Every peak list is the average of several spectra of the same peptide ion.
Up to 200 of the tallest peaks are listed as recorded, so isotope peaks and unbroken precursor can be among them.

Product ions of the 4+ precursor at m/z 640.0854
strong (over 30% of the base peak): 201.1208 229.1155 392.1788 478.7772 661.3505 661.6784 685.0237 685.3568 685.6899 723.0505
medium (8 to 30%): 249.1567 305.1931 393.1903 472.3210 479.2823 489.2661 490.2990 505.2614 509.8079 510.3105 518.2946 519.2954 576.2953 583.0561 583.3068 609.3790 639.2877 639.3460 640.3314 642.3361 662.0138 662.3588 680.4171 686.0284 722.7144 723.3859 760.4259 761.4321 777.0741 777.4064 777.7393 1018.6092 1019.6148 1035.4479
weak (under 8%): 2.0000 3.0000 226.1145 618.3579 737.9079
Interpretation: DLYLAGESYAGHYVPQLAHAILR
How sure: 90%
PTMs: none; Chemical formula: C118H177N31O33; Calculated monoisotopic mass: 2556.3125 Da; Matched intensity: 77%
Fragment assignments:
  201.12 a2
  226.11 internal PQ
  229.12 b2
  305.19 y5++
  392.18 b3
  472.32 y4
  505.26 b4
  509.81 y9++
  510.31 y9++ isotope
  576.30 b5
  583.06 y21++++
  583.31 y21++++ isotope
  609.38 y5
  642.34 y17+++
  661.35 y18+++
  661.68 y18+++ isotope
  662.01 y18+++ 2nd isotope
  662.36 y18+++ 3rd isotope
  680.42 y6
  685.02 y19+++
  685.36 y19+++ isotope
  685.69 y19+++ 2nd isotope
  686.03 y19+++ 3rd isotope
  722.71 y20+++
  723.05 y20+++ isotope
  723.39 y20+++ 2nd isotope
  737.91 y13++
  777.07 y21+++
  777.41 y21+++ isotope
  777.74 y21+++ 2nd isotope
  1018.61 y9
  1019.61 y9 isotope

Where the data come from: The sample material stems from Zea mays. Fragment ions were generated by CID.